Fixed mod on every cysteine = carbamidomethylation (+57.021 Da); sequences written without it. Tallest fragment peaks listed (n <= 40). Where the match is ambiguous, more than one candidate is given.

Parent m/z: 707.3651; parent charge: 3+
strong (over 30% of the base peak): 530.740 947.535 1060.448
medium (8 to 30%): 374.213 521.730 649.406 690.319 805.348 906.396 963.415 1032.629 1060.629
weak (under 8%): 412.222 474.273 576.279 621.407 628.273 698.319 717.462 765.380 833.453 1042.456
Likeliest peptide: KVGGPPLPSGGLPGTDNSDQAR 90%
PTMs: none; Molecular formula: C89H146N28O32; Precursor error: +3.6 ppm; Share of listed intensity explained: 71%; Cleavages seen: 9 of 21; Neutral mass: 2119.073 Da; Peptide ends: one end was not made by the enzyme; Stretches of unproven order: K1-L7, P8-G11, S18-D19, Q20-R22
Peak labels: 374.21: y3, 412.22: internal PSGGL, 474.27: b11++, 521.73: y10-H2O++, 530.74: y10++, 576.28: y5, 621.41: a7, 649.41: b7, 690.32: y6, 805.35: y7, 906.40: y8, 947.54: b11, 963.42: y9, 1032.63: a12, 1042.46: y10-H2O, 1060.63: b12

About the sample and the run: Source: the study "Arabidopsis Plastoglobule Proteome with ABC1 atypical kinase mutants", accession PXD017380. Sample organism: Arabidopsis thaliana. The sample: strain: Col-0; time: 2.5 weeks growth; medium: soil, 16 hour photoperiod. Protein digestion was performed with trypsin. Measurements were performed with Q Exactive as the instrument.